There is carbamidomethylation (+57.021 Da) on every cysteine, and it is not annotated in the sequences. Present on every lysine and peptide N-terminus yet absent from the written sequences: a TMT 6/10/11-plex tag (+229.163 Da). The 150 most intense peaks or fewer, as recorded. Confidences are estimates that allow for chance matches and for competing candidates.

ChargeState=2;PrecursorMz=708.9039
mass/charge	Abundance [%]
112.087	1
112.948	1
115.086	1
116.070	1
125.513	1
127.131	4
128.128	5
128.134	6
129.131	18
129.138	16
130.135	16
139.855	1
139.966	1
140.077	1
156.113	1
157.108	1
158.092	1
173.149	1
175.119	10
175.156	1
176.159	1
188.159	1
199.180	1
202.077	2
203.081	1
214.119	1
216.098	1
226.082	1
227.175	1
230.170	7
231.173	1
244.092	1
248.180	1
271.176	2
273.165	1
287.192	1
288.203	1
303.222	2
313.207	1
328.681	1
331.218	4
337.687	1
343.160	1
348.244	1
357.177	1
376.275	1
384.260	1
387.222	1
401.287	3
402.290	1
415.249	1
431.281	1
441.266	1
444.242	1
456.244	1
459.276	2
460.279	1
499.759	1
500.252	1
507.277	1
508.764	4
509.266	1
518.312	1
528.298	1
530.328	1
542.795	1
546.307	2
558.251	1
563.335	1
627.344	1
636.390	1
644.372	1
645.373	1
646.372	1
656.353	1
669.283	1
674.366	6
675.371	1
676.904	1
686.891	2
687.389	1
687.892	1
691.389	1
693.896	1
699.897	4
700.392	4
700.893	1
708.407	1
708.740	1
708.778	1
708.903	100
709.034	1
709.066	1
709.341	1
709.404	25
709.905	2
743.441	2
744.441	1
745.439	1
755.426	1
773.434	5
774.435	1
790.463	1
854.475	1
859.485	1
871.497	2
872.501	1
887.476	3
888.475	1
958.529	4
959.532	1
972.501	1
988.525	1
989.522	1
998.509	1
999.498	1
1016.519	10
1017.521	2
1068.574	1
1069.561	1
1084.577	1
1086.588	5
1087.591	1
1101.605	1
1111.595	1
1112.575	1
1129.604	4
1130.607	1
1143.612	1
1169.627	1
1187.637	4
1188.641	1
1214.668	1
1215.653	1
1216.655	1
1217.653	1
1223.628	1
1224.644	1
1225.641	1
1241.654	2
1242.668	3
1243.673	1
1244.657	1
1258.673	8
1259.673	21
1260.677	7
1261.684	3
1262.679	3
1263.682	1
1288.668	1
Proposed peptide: TQSQVNEIIR
Match confidence: high, 99%
Molecular formula: C57[13C]4H106N17[15N]O20; Calculated monoisotopic mass: 1415.7935 Da; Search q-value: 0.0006; Source protein: DUF4349 domain-containing protein (EU348_09305, A0A411DM02); Location: 95-104
Interpreted peaks:
mz,ion
112.087,R-NH3 immonium
127.131,reporter ion
128.128,reporter ion
128.134,reporter ion
129.131,reporter ion
129.138,reporter ion
130.135,reporter ion
157.108,y1-H2O
158.092,y1-NH3
175.119,y1
199.180,int II-CO
214.119,int VN
216.098,int QS
226.082,int NE-H2O
227.175,int II
230.170,tag ion
231.173,tag ion 13C
244.092,int NE
271.176,y2-NH3
288.203,y2
303.222,a1
331.218,b1
343.160,int VNE
357.177,int NEI
384.260,y3-NH3
401.287,y3
402.290,y3 13C
431.281,a2
441.266,b2-H2O
456.244,int VNEI
459.276,b2
460.279,b2 13C
518.312,a3
528.298,b3-H2O
530.328,y4
546.307,b3
627.344,y5-NH3
644.372,y5
645.373,y5 13C
646.372,a4
656.353,b4-H2O
674.366,b4
675.371,b4 13C
699.897,prec-H2O(2+)
700.392,prec-NH3(2+)
700.893,prec-NH3(2+) 13C
708.903,prec(2+)
743.441,y6
744.441,y6 13C
745.439,a5
755.426,b5-H2O
773.434,b5
774.435,b5 13C
854.475,y7-NH3
859.485,a6
871.497,y7
872.501,y7 13C
887.476,b6
888.475,b6 13C
958.529,y8
959.532,y8 13C
988.525,a7
989.522,a7 13C
998.509,b7-H2O
999.498,b7-NH3
1016.519,b7
1017.521,b7 13C
1068.574,y9-H2O
1069.561,y9-NH3
1086.588,y9
1087.591,y9 13C
1101.605,a8
1111.595,b8-H2O
1112.575,b8-NH3
1129.604,b8
1130.607,b8 13C

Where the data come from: This one is from Chryseobacterium sp. P567. Proteins were digested with trypsin. Precursors were fragmented using HCD; instrument: Orbitrap Exploris 480.